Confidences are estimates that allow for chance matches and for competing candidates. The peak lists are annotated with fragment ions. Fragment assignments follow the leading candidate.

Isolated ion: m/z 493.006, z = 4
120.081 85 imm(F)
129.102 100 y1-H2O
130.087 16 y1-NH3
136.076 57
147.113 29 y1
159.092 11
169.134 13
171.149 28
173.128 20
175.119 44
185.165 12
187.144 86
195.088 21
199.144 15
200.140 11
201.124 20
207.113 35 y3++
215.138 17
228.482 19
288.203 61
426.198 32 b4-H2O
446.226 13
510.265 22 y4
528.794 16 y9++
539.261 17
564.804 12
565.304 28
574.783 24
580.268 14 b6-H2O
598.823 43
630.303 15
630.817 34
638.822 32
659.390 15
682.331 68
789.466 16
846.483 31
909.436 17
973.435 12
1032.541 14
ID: EAKDPGSDISAFKLPEHK (60%); or other (40%)

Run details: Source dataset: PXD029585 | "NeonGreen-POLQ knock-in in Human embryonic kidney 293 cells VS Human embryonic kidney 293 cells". The sample derives from Homo sapiens. Pull-down of endogenously NeonGreen-tagged DNA polymerase theta (Polθ) from nuclear extracts of HEK-293T knock-in cells to identify its binding partners, compared with the same beads incubated in extracts of untagged parental HEK cells. The study addresses how Polθ repairs DNA double-strand breaks in mitosis and interacts with homologous recombination proteins; three independent experiments were analysed. Experimental condition: strain: HEK-293T; material: nuclear extract; extract: mNeonGreen-Trap immunoprecipitation. Digestion: trypsin. Precursors were fragmented using HCD; instrument: Orbitrap Exploris 480.